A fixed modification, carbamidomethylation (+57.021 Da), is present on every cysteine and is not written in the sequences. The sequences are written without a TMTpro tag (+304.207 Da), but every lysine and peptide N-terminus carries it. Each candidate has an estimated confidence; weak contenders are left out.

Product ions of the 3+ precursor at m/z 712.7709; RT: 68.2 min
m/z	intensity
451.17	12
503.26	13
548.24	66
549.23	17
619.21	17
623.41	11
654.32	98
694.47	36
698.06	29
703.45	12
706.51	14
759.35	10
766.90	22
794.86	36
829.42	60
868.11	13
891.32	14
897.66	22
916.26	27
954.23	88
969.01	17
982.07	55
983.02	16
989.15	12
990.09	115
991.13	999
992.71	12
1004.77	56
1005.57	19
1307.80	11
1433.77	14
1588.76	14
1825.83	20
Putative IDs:
#1 PTTTSVIFRPLAPK, 99%
PTMs: only the fixed ones
Precursor mass error: -2.6 ppm
Intensity explained: 16%
Bond coverage: 3 of 13
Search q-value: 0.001
Protein match: Synaptopodin 2-like protein (SYNPO2L, Q9H987)
Assignments:
| m/z | ion |
|---|---|
| 654.32 | b9++ |
| 548.24 | y2+ |
| 829.42 | y5+ |
| 794.86 | b12++ |
| 766.90 | y11++ |
| 549.23 | y2+ 13C |
| 1588.76 | b12+ |

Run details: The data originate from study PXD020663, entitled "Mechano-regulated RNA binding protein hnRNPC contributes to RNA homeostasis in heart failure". The biological source of the sample is Homo sapiens. Digested with trypsin. For these measurements the instrument was Orbitrap Fusion Lumos and fragmentation was done by CID. Low-resolution MS/MS; allow 0.5 m/z on fragment masses.